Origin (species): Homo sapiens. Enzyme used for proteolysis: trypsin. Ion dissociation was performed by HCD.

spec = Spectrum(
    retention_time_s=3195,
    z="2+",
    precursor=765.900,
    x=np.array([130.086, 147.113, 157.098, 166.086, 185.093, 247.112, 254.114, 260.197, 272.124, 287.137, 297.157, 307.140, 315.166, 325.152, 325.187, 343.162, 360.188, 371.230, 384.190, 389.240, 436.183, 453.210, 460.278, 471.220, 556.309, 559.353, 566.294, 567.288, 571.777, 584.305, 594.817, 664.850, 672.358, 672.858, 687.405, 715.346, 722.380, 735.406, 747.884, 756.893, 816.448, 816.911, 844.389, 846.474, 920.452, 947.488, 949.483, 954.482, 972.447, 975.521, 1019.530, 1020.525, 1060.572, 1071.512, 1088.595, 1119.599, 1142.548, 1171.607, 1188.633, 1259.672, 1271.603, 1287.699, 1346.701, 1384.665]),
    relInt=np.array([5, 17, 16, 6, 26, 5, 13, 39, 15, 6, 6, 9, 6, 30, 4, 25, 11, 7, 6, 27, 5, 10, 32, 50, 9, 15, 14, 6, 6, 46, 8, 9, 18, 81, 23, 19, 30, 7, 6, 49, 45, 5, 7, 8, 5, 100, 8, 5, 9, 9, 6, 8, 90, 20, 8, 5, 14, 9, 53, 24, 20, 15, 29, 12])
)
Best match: SPSAQLMEQVAQ[Deamidated]LK [very high]
Modified residues: deamidation on Q12
Matched intensity: 77%
Source protein: Dynactin subunit 1 (DCTN1, Q14203)
Protein positions: 1180-1193
Precursor neutral mass: 1529.785 Da
Peak assignments: 130.086 [y1-NH3+]; 147.113 [y1+]; 157.098 [a2+]; 185.093 [b2+]; 254.114 [b3-H2O+]; 260.197 [y2+]; 272.124 [b3+]; 287.137 [SAQ internal]; 315.166 [a4+]; 325.152 [b4-H2O+]; 343.162 [b4+]; 371.230 [y3-H2O+]; 384.190 [PSAQ internal]; 389.240 [y3+]; 453.210 [b5-H2O+]; 460.278 [y4+]; 471.220 [b5+]; 556.309 [a6+]; 566.294 [b6-H2O+]; 584.305 [b6+]; 594.817 [y10++]; 664.850 [y12-H2O++]; 687.405 [y6+]; 715.346 [b7+]; 722.380 [y13++]; 756.893 [parent-H2O++]; 816.448 [y7+]; 844.389 [b8+]; 947.488 [y8+]; 972.447 [b9+]; 1060.572 [y9+]; 1071.512 [b10+]; 1142.548 [b11+]; 1171.607 [y10-NH3+]; 1188.633 [y10+]; 1259.672 [y11+]; 1271.603 [b12+]; 1346.701 [y12+]